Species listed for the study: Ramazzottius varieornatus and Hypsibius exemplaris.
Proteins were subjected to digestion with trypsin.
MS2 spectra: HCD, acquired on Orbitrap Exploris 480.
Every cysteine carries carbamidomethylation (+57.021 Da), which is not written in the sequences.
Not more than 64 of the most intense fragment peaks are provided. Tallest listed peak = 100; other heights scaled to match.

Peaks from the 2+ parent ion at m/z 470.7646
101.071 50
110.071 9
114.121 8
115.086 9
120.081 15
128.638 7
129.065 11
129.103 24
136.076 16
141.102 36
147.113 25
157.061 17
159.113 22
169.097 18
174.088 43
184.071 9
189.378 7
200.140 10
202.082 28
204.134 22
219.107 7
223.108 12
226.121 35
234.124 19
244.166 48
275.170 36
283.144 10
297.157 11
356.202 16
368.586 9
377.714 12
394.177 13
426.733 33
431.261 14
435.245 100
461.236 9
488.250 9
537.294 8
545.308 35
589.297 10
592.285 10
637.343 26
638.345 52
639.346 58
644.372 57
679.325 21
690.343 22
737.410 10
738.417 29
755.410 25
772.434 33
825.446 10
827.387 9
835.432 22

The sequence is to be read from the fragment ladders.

Precursor (2+) at m/z 470.7646: neutral mass 939.515 Da.

y ions read from the C-terminal end; the starting point is water plus a proton (19.018):
y1 147.113: +128.095 = K
y2 204.134: +57.021 = G
y3 275.170: +71.036 = A
y ion 431.261: +156.091 = maybe R, or G + V; order not shown
y ion 545.308: +114.047 = N
y ion 644.372: +99.064 = V
y ion 772.434: +128.062 = Q
Taking the last y ion from MH+ leaves 168.09 = maybe A + P; order not shown

From the N-terminus, the b series, with one proton (1.007) as its origin:
b2 169.097: +168.090 = maybe A + P; order not shown
b3 297.157: +128.060 = Q

Combined: {168.090}QVN{156.091}AGK. These steps give only the mass of each gap.

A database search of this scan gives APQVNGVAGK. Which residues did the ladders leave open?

168.090: AP, 168.090 by calculation
156.091: GV, 156.090 by calculation
Calculated mass 939.514 Da; observed 939.515 Da.

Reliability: 99%
Marked peaks:
mz,ion
101.071,Imm-Q
129.103,y1-H2O
141.102,a2
147.113,y1
169.097,b2
204.134,y2
275.170,y3
297.157,b3
426.733,y9-NH3++
431.261,y5
435.245,y9++
545.308,y6
644.372,y7
755.410,y8-NH3
772.434,y8